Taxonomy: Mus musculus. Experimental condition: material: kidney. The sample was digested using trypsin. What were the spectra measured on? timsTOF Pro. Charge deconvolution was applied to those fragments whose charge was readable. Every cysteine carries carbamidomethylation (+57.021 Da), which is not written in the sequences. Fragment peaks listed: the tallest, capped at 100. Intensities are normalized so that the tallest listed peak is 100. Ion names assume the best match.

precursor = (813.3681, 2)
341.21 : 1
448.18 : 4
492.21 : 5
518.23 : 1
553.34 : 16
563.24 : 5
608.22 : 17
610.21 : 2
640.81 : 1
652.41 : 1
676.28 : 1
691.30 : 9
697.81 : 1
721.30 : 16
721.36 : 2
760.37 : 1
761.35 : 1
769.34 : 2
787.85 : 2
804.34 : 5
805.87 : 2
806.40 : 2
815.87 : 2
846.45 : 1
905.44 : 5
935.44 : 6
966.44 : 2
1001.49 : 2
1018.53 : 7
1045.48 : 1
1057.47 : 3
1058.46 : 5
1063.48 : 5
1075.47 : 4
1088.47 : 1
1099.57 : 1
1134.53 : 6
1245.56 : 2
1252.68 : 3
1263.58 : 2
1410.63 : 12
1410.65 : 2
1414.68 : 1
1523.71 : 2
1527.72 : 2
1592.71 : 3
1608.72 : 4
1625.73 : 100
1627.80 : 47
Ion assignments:
448.18 y3
608.22 y4
721.30 y5
935.44 y6
1063.48 y7
1134.53 y8
1263.58 y9
1410.63 y10
492.21 b4
563.24 b5
691.30 b6
905.44 b7
1018.53 b8
1045.48 y7-H2O
1245.56 y9-H2O
761.35 y11-NH3++
1001.49 b8-NH3
1625.73 prec
Match: SQFEAQK[+86.0368]ICYEH (very likely)
Bonds covered: 8 of 11
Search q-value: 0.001
From protein: Isocitrate dehydrogenase [NADP] cytoplasmic (Idh1, O88844)
Organism: Mus musculus
Termini: one end was not made by the enzyme